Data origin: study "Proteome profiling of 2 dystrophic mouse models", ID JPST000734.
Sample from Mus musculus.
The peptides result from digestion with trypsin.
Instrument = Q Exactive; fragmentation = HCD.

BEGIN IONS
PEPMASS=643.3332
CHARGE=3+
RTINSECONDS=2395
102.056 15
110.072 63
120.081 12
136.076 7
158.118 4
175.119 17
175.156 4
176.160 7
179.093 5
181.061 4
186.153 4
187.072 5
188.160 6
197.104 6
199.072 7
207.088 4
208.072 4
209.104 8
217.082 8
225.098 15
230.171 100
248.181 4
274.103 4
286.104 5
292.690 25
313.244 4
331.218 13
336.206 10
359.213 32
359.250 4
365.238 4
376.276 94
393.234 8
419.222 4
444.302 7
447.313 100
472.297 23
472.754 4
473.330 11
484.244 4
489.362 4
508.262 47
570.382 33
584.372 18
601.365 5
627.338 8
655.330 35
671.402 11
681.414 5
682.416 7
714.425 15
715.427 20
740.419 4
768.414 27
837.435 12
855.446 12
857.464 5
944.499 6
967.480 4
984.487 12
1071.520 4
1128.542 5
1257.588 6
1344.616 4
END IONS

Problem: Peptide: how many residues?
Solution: Residues: 13.

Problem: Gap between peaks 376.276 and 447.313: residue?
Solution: Spacing 71.037 -> alanine (A), residue mass 71.037.

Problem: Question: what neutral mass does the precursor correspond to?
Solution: 1926.978 Da [(m/z − 1.00728) × 3].

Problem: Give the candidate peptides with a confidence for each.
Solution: [TMT6plex]-YDFLSESGESHAK[TMT6plex] (prob. 0.99)

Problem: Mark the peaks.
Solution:
m/z 447.313: y2
m/z 230.171: cleaved tag
m/z 376.276: y1
m/z 110.072: imm H
m/z 508.262: b2
m/z 655.330: b3
m/z 768.414: b4
m/z 292.690: y3^2+
m/z 584.372: y3
m/z 225.098: internal SH
m/z 102.056: imm E
m/z 120.081: imm F
m/z 984.487: b6
m/z 837.435: b5-18
m/z 855.446: b5
m/z 671.402: y4
m/z 336.206: y4^2+
m/z 393.234: b1
m/z 217.082: internal SE
m/z 209.104: internal HA
m/z 627.338: a3
m/z 199.072: internal SE-18
m/z 136.076: imm Y
m/z 197.104: internal SH-28
m/z 944.499: y7
m/z 1257.588: b9
m/z 187.072: internal GE
m/z 1128.542: b8
m/z 857.464: y6
m/z 472.754: y7^2+
m/z 1344.616: b10
m/z 740.419: a4
m/z 359.250: y1-17
m/z 365.238: a1
m/z 274.103: internal ESG
m/z 207.088: internal SH-18
m/z 1071.520: b7

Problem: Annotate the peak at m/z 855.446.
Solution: The peak at m/z 855.446 is b5: the first 5 residues (YDFLS), charge 1+.